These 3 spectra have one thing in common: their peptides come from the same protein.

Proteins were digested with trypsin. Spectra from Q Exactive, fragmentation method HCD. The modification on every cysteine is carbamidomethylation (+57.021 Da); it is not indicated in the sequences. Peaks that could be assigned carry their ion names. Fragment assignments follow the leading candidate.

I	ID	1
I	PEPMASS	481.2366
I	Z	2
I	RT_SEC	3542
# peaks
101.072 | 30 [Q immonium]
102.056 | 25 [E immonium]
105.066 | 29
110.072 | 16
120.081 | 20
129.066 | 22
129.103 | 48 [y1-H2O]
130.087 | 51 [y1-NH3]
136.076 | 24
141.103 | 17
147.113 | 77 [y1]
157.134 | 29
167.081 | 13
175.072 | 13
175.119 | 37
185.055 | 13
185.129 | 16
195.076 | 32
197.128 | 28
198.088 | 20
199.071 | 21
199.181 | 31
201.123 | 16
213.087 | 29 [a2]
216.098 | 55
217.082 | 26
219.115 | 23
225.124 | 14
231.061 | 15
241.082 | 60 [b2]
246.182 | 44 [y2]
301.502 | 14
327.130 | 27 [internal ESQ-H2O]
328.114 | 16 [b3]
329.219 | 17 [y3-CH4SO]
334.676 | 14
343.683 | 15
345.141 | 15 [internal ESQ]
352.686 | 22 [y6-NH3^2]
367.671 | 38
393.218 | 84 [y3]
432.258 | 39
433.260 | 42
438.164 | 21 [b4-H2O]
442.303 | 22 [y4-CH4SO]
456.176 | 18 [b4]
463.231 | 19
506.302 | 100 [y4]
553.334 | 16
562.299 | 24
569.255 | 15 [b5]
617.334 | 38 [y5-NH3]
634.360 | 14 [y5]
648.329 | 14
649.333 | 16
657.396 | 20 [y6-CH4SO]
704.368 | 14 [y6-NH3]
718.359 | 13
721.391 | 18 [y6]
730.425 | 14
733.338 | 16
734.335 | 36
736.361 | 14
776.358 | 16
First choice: [Gln->pyro-Glu]-QESQIM[Oxidation]VK
Confidence: confident, 99%

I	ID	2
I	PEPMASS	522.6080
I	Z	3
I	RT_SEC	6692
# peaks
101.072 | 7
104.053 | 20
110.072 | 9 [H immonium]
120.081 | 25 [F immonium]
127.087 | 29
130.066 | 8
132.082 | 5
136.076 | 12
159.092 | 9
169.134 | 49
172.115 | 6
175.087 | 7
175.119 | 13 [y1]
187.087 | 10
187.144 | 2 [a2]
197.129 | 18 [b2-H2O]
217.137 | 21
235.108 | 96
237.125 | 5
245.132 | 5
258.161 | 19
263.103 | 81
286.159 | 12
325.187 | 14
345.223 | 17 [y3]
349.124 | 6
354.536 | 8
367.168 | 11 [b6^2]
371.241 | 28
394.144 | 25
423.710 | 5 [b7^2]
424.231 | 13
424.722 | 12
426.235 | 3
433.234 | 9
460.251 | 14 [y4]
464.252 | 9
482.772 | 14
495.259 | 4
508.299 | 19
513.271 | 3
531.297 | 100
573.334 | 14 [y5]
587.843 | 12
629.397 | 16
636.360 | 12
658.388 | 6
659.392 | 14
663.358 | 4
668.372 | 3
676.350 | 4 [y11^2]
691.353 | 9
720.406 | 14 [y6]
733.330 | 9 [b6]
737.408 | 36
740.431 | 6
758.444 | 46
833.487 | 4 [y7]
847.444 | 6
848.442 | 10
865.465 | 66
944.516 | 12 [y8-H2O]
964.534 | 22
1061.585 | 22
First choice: LTHDHELFLDIGR
Confidence: confident, 99%

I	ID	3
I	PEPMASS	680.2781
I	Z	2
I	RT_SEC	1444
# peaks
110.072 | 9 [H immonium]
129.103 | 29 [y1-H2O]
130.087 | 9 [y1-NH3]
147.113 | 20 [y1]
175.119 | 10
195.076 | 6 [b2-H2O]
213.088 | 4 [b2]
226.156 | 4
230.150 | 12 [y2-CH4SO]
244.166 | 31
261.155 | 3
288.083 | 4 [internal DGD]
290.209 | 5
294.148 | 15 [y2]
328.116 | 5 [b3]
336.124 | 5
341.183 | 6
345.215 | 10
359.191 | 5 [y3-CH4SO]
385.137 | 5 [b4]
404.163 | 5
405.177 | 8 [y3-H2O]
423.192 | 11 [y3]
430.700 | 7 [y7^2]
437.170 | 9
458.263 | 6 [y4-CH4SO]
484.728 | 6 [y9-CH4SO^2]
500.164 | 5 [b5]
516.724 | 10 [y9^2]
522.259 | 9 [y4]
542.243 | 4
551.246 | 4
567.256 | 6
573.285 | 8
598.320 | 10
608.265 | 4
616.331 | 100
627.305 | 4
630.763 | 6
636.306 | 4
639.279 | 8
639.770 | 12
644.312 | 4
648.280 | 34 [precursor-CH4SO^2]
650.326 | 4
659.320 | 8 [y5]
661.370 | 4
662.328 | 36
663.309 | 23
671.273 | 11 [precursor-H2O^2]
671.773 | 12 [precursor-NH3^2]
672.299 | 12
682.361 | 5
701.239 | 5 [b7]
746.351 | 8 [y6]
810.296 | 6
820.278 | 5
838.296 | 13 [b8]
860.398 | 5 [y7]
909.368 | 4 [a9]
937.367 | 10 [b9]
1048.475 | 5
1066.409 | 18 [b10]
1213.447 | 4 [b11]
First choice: [Gln->pyro-Glu]-QTDGDNSHVEM[Oxidation]K
Confidence: confident, 99%

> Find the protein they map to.
Transferrin receptor protein 1 (TFRC, Q90997, Gallus gallus).

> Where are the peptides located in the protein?
QTDGDNSHVEMK (27-38), QESQIMVK (380-387), LTHDHELFLDIGR (617-629).

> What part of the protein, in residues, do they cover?
4% of the sequence (33 out of 776 residues).